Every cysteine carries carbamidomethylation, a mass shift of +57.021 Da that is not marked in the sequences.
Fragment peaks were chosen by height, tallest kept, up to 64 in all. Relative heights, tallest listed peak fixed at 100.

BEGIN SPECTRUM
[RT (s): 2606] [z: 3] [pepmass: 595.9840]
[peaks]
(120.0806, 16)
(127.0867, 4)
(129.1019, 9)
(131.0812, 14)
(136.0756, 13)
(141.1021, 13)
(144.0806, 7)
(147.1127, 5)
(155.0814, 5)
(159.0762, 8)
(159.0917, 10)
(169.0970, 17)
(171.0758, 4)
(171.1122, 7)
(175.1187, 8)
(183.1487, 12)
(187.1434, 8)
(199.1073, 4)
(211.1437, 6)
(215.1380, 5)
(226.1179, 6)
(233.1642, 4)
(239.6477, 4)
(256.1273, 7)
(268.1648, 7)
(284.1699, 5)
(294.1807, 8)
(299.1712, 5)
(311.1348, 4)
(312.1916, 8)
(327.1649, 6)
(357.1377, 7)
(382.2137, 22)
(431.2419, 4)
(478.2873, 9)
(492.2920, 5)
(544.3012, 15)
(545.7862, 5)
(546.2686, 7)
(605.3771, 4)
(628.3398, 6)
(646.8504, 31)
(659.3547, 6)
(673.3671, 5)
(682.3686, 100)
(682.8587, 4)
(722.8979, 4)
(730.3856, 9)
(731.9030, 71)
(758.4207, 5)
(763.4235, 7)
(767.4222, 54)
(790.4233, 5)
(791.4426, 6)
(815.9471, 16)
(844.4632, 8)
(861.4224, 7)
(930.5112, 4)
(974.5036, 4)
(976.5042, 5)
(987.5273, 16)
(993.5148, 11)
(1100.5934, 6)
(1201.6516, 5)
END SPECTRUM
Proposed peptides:
  ESGTPLTIGSLALDFHK [fairly high, 90%]
Modifications: none; Elemental formula: C80H128N20O26; Monoisotopic mass: 1784.9309 Da; Precursor mass error: -0.4 ppm; Explained intensity: 14%; Bonds covered: 10 of 16; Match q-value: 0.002; Precursor neutral mass: 1784.930 Da; Stretches of unproven order: E1-L6, S10-L11
Fragment ions:
imm F	120.0806
y1-H2O	129.1019
y1	147.1127
y2	284.1699
b4-H2O	357.1377
y3	431.2419
y4	546.2686
y5	659.3547
y6	730.3856
y8	930.5112
y9	987.5273
y10	1100.5934
y11	1201.6516

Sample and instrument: The enzyme used for digestion was trypsin. Tandem mass spectra were obtained on Q Exactive HF by means of HCD fragmentation.